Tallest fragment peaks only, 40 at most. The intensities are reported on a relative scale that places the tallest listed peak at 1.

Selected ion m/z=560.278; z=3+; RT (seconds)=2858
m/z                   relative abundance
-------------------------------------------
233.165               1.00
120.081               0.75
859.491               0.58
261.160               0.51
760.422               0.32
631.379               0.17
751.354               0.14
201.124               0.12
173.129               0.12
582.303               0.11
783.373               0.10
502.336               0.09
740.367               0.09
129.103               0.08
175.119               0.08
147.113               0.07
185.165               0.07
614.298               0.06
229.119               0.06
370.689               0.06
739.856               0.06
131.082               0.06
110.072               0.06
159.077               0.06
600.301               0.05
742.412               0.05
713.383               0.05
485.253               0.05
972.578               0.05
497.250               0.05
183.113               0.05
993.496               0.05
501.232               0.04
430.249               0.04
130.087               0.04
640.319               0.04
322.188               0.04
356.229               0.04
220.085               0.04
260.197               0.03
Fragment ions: imm F 120.081, y5 751.354, b2 201.124, a2 173.129, y8^2+ 582.303, y12^2+ 783.373, y1 175.119, y4 614.298, y11^2+ 739.856, imm H 110.072, y3 485.253, y6^2+ 497.250, b2-H2O 183.113, y6 993.496, y2 322.188
Candidates:
1) ISAEDGLK(gg)HEYFR (prob. 99%)
Formula: C74H111N21O24
Monoisotopic mass: 1677.8111 Da
Matched intensity: 33%
Cleavages seen: 9 of 12
Stretches of unproven order: A3-D5, G6-L7

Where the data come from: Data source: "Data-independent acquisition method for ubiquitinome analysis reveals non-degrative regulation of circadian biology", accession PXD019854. Organism: Homo sapiens. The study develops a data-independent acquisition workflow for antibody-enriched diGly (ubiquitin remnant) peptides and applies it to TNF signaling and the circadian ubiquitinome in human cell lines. Recorded for this sample: strain: U2OS; material: cells; treatment: MG132 (proteasome inhibitor); dose: 10 µM; time: 4 h; medium: DMEM with 10% fetal bovine serum; extract: diGly (K-ε-GG) antibody enrichment; fraction: pool P2. Protein cleavage by trypsin. Fragmentation was carried out by HCD, with Q Exactive as the instrument.